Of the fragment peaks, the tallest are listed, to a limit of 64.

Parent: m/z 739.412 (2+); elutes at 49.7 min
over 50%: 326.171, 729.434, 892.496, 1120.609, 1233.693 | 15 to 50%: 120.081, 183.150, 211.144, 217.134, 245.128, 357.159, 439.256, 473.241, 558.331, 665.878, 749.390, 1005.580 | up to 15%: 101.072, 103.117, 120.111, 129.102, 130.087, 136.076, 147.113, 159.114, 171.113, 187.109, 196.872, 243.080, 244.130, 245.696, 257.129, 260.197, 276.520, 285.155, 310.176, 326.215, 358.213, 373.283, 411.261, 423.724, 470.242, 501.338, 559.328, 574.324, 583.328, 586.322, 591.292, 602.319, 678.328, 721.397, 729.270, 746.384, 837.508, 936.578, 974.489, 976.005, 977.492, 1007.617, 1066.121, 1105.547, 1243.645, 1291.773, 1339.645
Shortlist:
  FPLDIYPMQLLK - 0.99
Modifications: none
Formula: C72H112N14O17S
Theoretical neutral mass: 1476.8051 Da
Source protein: Na(+)-translocating NADH-quinone reductase subunit A (nqrA, F0RB65)
Residues: 386-397
Species: Cellulophaga lytica
Observed mass: 1476.809 Da
Cleavage: one end was not made by the enzyme
Annotated peaks:
729.434: y6
892.496: y7
1120.609: y9
1233.693: y10
326.171: internal PLD
245.128: b2
473.241: b4
217.134: a2
1005.580: y8
120.081: immonium F
665.878: y11++
183.150: internal PL-CO
357.159: internal PMQ
749.390: b6
211.144: internal PL
439.256: internal PLDI
558.331: a5
470.242: internal PMQL
147.113: y1
358.213: b3
260.197: y2
129.102: y1-H2O
1105.547: b9
586.322: b5
602.319: internal PLDIY
130.087: y1-NH3
583.328: internal PMQLL
501.338: y4
977.492: b8
721.397: a6
373.283: y3
136.076: immonium Y
101.072: immonium Q

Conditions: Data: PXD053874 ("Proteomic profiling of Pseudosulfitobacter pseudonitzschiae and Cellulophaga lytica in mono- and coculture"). Species listed for the study: Cellulophaga lytica and Pseudosulfitobacter pseudonitzschiae. Digestion protease: trypsin. Measured on Orbitrap Exploris 480 (HCD).